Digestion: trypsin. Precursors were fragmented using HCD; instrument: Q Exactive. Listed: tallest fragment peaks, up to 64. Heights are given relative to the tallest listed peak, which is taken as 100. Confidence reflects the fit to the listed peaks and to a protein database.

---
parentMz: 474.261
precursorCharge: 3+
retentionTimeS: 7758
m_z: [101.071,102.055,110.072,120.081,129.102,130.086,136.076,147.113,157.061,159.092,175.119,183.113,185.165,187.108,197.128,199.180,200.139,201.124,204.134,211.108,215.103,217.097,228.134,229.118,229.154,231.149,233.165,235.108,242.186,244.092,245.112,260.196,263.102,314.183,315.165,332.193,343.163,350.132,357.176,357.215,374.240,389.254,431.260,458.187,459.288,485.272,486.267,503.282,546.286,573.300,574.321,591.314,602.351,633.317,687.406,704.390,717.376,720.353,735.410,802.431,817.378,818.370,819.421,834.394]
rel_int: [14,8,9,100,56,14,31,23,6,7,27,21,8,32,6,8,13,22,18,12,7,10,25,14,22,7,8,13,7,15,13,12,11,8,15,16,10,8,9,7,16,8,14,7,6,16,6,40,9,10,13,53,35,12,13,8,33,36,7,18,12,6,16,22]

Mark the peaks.
Imm-E = 102.055, Imm-F = 120.081, y1-H2O = 129.102, y1-NH3 = 130.086, y1 = 147.113, b2 = 242.186, y2 = 260.196, int VEN = 343.163, int FSD = 350.132, int ENL = 357.176, y3-NH3 = 357.215, y3 = 374.240, b3 = 389.254, int DVEN = 458.187, y4-H2O = 485.272, y4 = 503.282, b5-H2O = 573.300, b5 = 591.314, y5 = 602.351, b6 = 704.390, y6 = 717.376, b7 = 819.421

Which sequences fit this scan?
{"KLFSDLDVENLK": "99%"}

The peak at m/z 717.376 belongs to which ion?
m/z 717.376, ion y6, the last 6 residues (DVENLK), charge 1+.

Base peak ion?
The ion Imm-F gives the peak at m/z 120.081; it corresponds to the immonium ion of phenylalanine.

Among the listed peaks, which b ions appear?
b2, b3, b5, b6 and b7.